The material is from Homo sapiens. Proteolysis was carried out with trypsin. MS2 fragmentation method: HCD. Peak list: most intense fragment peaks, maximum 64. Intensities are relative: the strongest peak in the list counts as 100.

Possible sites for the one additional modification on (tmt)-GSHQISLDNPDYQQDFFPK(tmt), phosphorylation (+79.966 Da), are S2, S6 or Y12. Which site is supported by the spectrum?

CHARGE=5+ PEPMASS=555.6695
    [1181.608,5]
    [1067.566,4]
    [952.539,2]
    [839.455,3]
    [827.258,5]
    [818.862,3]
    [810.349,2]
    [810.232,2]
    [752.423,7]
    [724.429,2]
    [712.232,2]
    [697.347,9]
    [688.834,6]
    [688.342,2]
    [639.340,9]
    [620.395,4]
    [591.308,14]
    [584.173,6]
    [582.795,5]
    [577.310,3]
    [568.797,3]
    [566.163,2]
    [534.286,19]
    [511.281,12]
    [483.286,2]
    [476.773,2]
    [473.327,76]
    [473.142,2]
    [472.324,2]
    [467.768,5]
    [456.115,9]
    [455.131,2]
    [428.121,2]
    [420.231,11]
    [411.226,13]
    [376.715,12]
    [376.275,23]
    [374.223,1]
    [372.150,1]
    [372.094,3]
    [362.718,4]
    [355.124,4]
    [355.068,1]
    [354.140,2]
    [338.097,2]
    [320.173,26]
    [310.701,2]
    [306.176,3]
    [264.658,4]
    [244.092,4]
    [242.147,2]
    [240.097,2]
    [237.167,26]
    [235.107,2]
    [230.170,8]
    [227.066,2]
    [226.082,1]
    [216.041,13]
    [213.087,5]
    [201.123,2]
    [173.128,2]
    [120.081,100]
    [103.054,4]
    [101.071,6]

The ions b6++ at 420.231, b8++ at 534.286 and b9++ at 591.308 fit Y12 and not S6. Ion(s) b4++ at 320.173, b8++ at 534.286 and b9++ at 591.308: match for Y12, no match for S2. Modification site Y12, peptide (tmt)-GSHQISLDNPDY(ph)QQDFFPK(tmt).

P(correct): 0.99
Explained peaks:
mz,ion
376.275,y1
473.327,y2
237.167,y2++
620.395,y3
310.701,y3++
374.223,b2
511.281,b3
639.340,b4
320.173,b4++
752.423,b5
376.715,b5++
839.455,b6
420.231,b6++
952.539,b7
476.773,b7++
1067.566,b8
534.286,b8++
1181.608,b9
591.308,b9++
697.347,b11++
818.862,b12++
411.226,b6-H2O++
467.768,b7-H2O++
582.795,b9-NH3++
688.342,b11-H2O++
688.834,b11-NH3++
810.349,b12-NH3++
483.286,a3
724.429,a5
173.128,internal-IS-CO
201.123,internal-IS
213.087,internal-PD
242.147,internal-QI
244.092,internal-QD
372.094,internal-Y(ph)Q
372.150,internal-QQD
456.115,internal-PDY(ph)
584.173,internal-PDY(ph)Q
712.232,internal-PDY(ph)QQ
827.258,internal-PDY(ph)QQD
101.071,immonium Q
120.081,immonium F
216.041,immonium Y(ph)
230.170,intact tag